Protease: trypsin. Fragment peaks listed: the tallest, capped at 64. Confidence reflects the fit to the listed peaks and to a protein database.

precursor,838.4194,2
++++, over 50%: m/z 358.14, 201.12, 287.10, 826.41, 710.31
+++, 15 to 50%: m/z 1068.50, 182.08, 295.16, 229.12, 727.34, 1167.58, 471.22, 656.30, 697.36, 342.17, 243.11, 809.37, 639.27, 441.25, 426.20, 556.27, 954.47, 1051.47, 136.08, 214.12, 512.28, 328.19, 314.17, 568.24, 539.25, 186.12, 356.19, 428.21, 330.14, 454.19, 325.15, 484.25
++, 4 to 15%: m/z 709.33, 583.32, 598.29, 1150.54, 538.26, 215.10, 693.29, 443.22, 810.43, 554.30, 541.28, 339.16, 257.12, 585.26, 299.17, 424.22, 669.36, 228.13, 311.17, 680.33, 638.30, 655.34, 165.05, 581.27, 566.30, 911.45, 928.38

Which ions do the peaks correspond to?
[(182.08, "y1"), (295.16, "y2"), (287.10, "b3"), (358.14, "b4"), (471.22, "b5"), (585.26, "b6"), (656.30, "b7"), (727.34, "b8"), (826.41, "b9"), (954.47, "b10"), (1068.50, "b11"), (1167.58, "b12"), (454.19, "b5-NH3"), (568.24, "b6-NH3"), (639.27, "b7-NH3"), (709.33, "b8-H2O"), (710.31, "b8-NH3"), (809.37, "b9-NH3"), (1051.47, "b11-NH3"), (1150.54, "b12-NH3"), (330.14, "a4"), (443.22, "a5"), (186.12, "internal NV-CO"), (201.12, "internal DL-CO"), (214.12, "internal NV"), (215.10, "internal VD"), (228.13, "internal IN"), (229.12, "internal DL"), (243.11, "internal QN"), (257.12, "internal NAA"), (299.17, "internal NAI"), (314.17, "internal VVD"), (328.19, "internal VDL"), (428.21, "internal NVVD"), (441.25, "internal VQNV"), (136.08, "Y immonium")]

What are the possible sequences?
1. DGNAINAAVQNVVDLY (confidence 99%)

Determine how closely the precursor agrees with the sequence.
The calculated value is m/z 838.4179, and the resulting error is +1.7 ppm.

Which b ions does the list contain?
b3, b4, b5, b6, b7, b8, b9, b10, b11 and b12.

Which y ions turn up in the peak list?
y1 and y2.